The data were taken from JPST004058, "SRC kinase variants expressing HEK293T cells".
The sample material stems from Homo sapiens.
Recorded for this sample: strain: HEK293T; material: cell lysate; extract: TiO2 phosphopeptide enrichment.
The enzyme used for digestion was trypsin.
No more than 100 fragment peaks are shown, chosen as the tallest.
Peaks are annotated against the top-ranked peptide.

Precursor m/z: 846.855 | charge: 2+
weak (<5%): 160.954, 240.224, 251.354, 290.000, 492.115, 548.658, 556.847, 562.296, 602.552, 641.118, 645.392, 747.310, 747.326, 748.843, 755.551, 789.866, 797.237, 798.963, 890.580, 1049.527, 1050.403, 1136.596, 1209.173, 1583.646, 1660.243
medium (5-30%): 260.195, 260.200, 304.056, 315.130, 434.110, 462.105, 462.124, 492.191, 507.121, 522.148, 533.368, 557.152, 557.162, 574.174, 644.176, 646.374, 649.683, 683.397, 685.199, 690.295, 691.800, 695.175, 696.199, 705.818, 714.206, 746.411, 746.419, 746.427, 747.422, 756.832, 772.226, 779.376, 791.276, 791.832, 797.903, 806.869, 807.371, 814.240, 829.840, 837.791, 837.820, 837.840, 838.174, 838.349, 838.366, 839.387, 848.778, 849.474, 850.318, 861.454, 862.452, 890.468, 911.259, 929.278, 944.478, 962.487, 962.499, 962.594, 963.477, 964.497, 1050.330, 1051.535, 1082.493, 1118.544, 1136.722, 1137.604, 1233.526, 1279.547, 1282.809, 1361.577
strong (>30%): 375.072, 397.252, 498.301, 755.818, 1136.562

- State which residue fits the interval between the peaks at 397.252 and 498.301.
  The gap comes to 101.049. The residue that fits is threonine (T), residue mass 101.048.

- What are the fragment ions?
  - 260.195: y2
- 397.252: y3
- 498.301: y4
- 557.152: b4
- 644.176: b5
- 690.295: y11++
- 746.419: y6
- 747.310: y12-NH3++
- 755.818: y12++
- 814.240: b7-H2O
- 837.840: precursor-H2O++
- 838.349: precursor-NH3++
- 861.454: y7
- 929.278: b8-H2O
- 944.478: y8-H2O
- 962.499: y8
- 1049.527: y9
- 1118.544: y10-H2O
- 1136.562: y10
- 1361.577: y11-H2O

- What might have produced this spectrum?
  #1 (-17.03)-QAMY(+79.97)SSTDTFTHLK: 99%

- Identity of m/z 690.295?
  The peak at m/z 690.295 is assigned to y11++, which represents the last 11 residues (YSSTDTFTHLK), charge 2+.

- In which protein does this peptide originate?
  Histone-lysine N-methyltransferase 2C (KMT2C, Q8NEZ4), residues 3876 to 3889.